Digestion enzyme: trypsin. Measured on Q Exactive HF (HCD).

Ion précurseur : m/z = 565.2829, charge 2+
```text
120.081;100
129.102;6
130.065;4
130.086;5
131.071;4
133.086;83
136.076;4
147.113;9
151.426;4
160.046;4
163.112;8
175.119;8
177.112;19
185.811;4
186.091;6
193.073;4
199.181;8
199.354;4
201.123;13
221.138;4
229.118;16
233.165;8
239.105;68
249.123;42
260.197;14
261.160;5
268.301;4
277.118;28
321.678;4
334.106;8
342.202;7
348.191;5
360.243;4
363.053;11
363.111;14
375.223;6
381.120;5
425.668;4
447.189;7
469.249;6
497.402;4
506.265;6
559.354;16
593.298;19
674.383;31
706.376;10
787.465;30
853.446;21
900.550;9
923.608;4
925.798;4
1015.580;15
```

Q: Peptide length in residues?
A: The peptide is 9 residues long.

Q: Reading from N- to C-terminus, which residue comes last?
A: Lysine (K).

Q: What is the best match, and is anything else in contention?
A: FEFLSMDLK (99%)

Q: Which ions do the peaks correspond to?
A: 120.081 immonium F | 249.123 a2 | 277.118 b2 | 853.446 y7 | 593.298 y5 | 260.197 y2 | 706.376 y6 | 147.113 y1 | 334.106 SMD internal | 447.189 LSMD internal | 375.223 y3 | 129.102 y1-H2O | 506.265 y4 | 348.191 FLS internal | 130.086 y1-NH3

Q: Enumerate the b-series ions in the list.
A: b2.

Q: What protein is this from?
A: Cyclin-dependent kinase 1 (CDK1, P06493), residues 80 to 88.